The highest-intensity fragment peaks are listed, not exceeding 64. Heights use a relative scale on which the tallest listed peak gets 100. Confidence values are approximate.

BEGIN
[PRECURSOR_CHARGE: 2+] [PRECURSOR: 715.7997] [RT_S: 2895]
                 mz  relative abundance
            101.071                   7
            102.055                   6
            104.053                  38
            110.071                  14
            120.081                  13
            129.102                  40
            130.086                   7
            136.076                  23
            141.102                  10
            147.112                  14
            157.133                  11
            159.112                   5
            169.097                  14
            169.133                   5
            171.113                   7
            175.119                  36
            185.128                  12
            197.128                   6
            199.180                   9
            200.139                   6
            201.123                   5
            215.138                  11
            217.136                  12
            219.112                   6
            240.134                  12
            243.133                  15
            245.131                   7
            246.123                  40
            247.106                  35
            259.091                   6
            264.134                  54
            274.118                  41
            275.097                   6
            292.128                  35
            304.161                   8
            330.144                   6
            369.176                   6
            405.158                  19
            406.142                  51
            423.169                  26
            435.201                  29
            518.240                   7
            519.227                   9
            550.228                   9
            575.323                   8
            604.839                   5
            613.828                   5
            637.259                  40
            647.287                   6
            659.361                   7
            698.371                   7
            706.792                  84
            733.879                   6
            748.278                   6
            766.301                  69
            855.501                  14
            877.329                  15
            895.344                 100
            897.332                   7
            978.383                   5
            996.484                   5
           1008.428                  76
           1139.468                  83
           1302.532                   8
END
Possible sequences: {"QYMLEESDMER": "99%"}
Molecular formula: C58H91N15O23S2; Monoisotopic mass: 1429.5854 Da; Mass error: -0.4 ppm; Backbone bonds with an ion: 10 of 10; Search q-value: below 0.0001; Precursor neutral mass: 1429.585 Da; Residues whose order the peaks leave open: none
Peak identities:
a1	101.071
E immonium	102.055
M immonium	104.053
Y immonium	136.076
y1	175.119
internal-LE-CO	215.138
internal-ML-CO	217.136
internal-LE	243.133
internal-ML	245.131
internal-EE	259.091
a2	264.134
b2-H2O	274.118
b2	292.128
y2	304.161
b3-H2O	405.158
b3-NH3	406.142
b3	423.169
y3	435.201
b4-H2O	518.240
b4-NH3	519.227
y4	550.228
y5	637.259
b5-H2O	647.287
p-H2O 2+	706.792
y6	766.301
y7-H2O	877.329
y7	895.344
b8-H2O	978.383
y8	1008.428
y9	1139.468
y10	1302.532

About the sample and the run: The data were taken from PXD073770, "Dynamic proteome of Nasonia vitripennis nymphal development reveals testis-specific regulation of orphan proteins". Sampled organism(s): Nasonia vitripennis. enzyme=trypsin. Note that the instrument was Q Exactive HF.